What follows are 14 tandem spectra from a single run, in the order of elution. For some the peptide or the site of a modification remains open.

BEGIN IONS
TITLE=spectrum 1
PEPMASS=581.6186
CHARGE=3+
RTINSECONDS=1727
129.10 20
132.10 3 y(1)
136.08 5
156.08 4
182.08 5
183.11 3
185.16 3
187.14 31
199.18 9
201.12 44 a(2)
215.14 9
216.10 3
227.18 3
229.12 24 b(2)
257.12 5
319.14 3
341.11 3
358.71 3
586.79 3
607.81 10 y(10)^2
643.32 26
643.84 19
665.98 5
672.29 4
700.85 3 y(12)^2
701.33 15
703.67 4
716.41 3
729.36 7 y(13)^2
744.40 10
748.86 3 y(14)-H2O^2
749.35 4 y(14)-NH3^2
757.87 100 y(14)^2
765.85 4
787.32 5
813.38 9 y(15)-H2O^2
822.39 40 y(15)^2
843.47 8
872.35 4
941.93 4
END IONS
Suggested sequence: VEGGDAGNREDQINRL
Confidence in the match: strong, 90%

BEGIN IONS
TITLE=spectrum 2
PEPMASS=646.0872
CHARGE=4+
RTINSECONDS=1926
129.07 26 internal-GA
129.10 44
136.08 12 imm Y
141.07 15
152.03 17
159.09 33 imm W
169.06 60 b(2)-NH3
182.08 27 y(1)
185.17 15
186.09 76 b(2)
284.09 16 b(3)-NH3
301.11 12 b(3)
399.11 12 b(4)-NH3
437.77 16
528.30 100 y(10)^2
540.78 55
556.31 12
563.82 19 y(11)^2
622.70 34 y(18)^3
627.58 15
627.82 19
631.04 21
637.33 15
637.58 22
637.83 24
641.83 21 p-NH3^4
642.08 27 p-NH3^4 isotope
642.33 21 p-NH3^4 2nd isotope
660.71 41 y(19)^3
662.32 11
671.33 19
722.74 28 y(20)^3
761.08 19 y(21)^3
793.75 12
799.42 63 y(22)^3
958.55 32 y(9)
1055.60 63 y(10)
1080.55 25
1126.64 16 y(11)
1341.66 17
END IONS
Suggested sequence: GQDDWNGTRPSLKAPPARPVKGAY
Confidence in the match: strong, 90%

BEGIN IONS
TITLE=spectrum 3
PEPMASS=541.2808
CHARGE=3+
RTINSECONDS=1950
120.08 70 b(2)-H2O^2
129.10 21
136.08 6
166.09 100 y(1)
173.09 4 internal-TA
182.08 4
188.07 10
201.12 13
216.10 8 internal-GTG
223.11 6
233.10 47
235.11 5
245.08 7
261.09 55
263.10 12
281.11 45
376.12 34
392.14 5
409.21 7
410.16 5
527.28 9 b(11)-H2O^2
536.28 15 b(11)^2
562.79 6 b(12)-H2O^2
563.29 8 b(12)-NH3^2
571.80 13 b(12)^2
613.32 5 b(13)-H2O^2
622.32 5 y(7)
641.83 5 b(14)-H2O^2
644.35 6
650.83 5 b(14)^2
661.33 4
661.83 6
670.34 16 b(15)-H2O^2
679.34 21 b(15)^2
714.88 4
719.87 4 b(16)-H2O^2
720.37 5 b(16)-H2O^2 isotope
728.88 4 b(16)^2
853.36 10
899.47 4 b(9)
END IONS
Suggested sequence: QKRGTGGVDTAATGGVF
Confidence in the match: strong, 90%

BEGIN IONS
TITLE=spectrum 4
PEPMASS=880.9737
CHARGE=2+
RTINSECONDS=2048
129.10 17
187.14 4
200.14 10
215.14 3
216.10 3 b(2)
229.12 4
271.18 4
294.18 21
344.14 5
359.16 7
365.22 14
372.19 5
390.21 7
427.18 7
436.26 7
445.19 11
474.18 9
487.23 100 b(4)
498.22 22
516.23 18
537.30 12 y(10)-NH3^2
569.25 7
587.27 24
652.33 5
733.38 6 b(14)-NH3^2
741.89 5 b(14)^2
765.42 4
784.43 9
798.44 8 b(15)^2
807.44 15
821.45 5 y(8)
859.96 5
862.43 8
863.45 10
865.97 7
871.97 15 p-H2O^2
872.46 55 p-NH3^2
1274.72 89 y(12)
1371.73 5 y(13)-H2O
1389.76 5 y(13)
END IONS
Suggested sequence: SQRDPSLRKSGVGNIF
Confidence in the match: strong, 90%

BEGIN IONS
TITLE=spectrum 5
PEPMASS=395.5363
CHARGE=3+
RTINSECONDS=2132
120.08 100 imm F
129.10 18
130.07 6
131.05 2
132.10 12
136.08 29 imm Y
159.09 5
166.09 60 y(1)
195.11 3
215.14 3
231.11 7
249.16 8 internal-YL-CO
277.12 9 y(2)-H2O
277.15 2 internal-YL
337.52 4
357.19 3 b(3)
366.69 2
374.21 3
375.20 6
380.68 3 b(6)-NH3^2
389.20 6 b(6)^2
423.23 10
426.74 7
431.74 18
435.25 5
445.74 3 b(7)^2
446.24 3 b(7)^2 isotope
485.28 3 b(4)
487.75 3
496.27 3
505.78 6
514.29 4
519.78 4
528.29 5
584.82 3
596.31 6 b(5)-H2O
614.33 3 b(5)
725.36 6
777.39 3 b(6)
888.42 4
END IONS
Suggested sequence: KNNKEYLEF
Confidence in the match: very strong, 99%

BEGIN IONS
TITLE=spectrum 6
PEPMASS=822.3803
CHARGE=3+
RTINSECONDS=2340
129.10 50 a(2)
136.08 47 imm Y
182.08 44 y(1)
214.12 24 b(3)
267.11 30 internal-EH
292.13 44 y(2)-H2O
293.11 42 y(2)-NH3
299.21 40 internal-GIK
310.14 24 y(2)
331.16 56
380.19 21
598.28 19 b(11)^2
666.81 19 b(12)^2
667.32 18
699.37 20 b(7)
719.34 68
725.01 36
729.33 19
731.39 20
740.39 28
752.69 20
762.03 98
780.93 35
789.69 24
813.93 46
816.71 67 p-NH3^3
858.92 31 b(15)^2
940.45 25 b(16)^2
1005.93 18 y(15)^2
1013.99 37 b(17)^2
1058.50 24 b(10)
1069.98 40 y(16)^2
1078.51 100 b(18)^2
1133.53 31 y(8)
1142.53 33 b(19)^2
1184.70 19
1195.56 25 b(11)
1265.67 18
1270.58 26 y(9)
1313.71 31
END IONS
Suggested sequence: VGGIKEDTEEHHLRDYFEQY
Confidence in the match: very strong, 99%

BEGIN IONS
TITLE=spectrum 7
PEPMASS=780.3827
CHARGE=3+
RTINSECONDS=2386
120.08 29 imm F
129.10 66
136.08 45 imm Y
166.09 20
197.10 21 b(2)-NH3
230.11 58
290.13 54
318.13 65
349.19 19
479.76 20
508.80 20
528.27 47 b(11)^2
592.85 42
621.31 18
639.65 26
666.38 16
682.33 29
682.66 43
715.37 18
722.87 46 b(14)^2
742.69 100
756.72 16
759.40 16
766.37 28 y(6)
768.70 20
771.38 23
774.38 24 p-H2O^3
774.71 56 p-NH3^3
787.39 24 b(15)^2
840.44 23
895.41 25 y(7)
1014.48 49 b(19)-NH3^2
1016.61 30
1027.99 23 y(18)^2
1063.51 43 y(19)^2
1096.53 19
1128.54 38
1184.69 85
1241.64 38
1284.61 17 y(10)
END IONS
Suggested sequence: GRAGGVSAQRDLFEERGEEYL
Confidence in the match: strong, 90%

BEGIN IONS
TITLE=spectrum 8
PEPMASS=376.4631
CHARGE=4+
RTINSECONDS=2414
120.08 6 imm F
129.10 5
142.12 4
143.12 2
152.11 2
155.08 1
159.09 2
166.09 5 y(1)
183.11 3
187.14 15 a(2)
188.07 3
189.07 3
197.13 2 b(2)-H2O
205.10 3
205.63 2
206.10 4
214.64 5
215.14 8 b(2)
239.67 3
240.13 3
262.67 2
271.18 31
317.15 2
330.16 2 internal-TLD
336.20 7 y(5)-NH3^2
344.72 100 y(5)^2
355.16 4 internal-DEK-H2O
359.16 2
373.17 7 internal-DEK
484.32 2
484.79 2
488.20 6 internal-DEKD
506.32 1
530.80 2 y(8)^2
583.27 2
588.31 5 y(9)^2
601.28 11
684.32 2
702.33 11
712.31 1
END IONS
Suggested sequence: LTLDEKDPRRLF
Confidence in the match: strong, 90%

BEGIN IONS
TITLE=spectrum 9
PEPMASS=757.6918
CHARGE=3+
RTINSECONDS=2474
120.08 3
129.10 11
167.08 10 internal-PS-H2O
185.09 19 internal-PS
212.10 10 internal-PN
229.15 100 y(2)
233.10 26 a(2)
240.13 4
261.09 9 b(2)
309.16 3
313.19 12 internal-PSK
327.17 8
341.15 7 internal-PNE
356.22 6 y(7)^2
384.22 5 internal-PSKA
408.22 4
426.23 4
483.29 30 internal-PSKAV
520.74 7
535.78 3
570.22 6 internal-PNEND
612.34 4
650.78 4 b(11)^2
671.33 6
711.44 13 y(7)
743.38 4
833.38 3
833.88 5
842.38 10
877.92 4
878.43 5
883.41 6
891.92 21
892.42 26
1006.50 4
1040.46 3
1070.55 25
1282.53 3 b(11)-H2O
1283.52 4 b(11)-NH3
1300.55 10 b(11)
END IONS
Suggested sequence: EMPNENDKLNDMEPSKAVPL
Confidence in the match: weak, 60%
Close rivals: something else (weak, 40%)

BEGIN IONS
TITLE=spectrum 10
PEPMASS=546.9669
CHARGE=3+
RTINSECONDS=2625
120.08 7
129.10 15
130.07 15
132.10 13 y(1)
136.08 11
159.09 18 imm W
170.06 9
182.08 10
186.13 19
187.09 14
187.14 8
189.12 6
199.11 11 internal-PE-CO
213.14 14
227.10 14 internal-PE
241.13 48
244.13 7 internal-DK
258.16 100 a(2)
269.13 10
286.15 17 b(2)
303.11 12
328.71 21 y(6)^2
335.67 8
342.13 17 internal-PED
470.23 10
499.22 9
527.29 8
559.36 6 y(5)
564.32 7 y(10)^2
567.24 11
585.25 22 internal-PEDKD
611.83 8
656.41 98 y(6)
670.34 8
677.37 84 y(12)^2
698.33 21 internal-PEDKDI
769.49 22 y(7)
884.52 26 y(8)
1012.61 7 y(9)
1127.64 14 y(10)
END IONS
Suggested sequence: WVPEDKDIPARVTL
Confidence in the match: very strong, 99%

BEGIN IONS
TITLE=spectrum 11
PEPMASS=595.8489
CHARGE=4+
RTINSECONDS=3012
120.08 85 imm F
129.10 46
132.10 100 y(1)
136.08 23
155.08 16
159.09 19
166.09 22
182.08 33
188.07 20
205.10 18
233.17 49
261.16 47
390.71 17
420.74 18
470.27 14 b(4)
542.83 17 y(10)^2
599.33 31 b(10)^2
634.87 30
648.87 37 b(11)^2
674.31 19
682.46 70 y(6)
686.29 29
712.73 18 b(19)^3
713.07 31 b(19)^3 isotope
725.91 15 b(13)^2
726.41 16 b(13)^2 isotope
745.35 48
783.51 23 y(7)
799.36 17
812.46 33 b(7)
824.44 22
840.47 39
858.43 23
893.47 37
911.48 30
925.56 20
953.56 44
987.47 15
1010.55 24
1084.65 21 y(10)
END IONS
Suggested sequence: KNQVTQLKEQVPGFTPRLAIL
Confidence in the match: strong, 90%

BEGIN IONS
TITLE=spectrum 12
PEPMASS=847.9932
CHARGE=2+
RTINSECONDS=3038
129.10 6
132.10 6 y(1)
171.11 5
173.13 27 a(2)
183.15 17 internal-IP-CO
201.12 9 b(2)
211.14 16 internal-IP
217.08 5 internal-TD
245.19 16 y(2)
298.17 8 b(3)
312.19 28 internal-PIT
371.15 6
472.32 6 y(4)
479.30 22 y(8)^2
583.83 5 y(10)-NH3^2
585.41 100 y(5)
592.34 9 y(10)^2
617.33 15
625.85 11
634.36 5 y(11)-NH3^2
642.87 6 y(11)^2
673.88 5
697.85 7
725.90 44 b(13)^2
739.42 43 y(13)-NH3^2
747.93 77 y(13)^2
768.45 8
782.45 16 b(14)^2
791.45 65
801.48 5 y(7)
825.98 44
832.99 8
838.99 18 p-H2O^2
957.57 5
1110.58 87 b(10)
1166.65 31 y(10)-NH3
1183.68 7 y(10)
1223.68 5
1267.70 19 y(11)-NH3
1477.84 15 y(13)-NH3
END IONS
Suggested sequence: SIPITPERTDIARLL
Confidence in the match: very strong, 99%

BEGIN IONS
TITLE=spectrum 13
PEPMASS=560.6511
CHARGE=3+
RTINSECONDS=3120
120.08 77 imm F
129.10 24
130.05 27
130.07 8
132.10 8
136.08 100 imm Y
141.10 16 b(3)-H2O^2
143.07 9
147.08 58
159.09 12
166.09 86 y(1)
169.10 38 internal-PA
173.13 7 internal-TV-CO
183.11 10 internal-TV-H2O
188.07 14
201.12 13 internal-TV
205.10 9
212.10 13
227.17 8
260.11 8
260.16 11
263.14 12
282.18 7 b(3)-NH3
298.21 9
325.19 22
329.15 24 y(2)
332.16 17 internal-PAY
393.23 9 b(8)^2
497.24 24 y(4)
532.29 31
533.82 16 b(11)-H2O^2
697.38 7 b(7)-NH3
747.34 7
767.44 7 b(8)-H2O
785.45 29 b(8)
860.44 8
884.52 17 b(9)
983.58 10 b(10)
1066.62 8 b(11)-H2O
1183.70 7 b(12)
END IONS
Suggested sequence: LGKTVTNAVVTVPAYF
Confidence in the match: strong, 90%

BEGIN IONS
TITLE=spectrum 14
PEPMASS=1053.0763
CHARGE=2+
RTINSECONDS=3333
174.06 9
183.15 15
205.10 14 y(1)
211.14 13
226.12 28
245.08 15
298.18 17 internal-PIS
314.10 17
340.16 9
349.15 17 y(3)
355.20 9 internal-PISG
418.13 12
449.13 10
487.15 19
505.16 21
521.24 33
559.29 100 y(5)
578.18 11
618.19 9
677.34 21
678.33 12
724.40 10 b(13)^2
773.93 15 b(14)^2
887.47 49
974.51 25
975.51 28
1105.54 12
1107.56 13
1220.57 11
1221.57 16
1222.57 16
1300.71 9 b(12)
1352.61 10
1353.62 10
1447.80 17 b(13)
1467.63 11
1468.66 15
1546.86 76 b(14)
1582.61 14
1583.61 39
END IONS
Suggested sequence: IKKIGYNPDTVAFVPISGW
Confidence in the match: strong, 90%

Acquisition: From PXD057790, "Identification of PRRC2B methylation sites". Taxonomy: Homo sapiens. The study asks whether arginines in the RG-rich regions of the human RNA-binding protein PRRC2B are methylated. HA-tagged PRRC2B was immunoprecipitated from transfected HEK 293T cells, digested with chymotrypsin and analysed by LC-MS/MS to map methylated arginines. Sample details: strain: HEK 293T; extract: chymotrypsin digest. The digestion used chymotrypsin. Instrument: Q Exactive; fragmentation: HCD.